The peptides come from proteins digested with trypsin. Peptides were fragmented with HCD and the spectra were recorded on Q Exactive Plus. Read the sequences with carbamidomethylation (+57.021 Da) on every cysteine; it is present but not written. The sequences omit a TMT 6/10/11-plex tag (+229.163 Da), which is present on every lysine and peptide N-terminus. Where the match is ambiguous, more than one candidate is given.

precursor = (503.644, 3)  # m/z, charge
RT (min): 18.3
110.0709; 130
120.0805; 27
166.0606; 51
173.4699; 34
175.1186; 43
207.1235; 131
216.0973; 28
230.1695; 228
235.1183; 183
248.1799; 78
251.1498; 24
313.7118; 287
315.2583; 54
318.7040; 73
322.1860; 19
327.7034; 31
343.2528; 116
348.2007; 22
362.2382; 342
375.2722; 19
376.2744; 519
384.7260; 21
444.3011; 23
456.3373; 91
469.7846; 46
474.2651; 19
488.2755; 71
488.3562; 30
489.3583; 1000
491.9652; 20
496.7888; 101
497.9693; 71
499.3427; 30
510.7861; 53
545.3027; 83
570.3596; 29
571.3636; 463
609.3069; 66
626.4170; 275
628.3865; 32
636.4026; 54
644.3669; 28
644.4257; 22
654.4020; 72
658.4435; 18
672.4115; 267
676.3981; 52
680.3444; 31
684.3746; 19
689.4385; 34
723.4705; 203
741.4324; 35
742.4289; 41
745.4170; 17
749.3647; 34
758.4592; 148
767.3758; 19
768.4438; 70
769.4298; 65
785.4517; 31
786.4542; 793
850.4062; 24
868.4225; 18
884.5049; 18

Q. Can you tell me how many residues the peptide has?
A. 9 residues.

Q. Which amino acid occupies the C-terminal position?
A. K, that is, lysine.

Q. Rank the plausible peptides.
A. ILDTNPHLK
Assignment confidence: 99%

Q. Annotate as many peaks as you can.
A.
* 489.3583 = y2+
* 786.4542 = b5+
* 376.2744 = y1+
* 571.3636 = b3+
* 362.2382 = y4++
* 313.7118 = y3++
* 626.4170 = y3+
* 672.4115 = b4+
* 230.1695 = cleaved tag
* 723.4705 = y4+
* 235.1183 = int. PH
* 758.4592 = a5+
* 207.1235 = int. PH-CO
* 110.0709 = immonium H
* 343.2528 = b1+
* 456.3373 = b2+
* 654.4020 = b4-H2O+
* 497.9693 = precursor-NH3+++
* 768.4438 = b5-H2O+
* 769.4298 = b5-NH3+
* 315.2583 = a1+
* 510.7861 = b7++
* 469.7846 = y6++
* 216.0973 = int. TN
* 251.1498 = int. HL
* 348.2007 = int. PHL

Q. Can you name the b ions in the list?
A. b1, b2, b3, b4, b5 and b7.

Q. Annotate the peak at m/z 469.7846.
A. m/z 469.7846 is labelled y6++, which refers to the last 6 residues (TNPHLK), charge 2+.